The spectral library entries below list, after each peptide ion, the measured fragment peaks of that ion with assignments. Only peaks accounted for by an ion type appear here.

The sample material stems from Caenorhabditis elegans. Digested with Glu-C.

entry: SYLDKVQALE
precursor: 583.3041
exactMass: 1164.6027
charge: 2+
ms2:
  905.482: 999  # b8
  915.518: 809  # y8
  802.436: 560  # y7
  1018.573: 512  # b9
  834.438: 368  # b7
  1165.611: 218  # precursor
  706.385: 174  # b6
  897.512: 97  # y8-H2O
  816.445: 44  # b7-H2O
  784.425: 37  # y7-H2O
  669.393: 28  # y6-H2O
  1000.544: 27  # b9-H2O
  559.307: 27  # y5
  542.286: 26  # y5-NH3
Reliability: very strong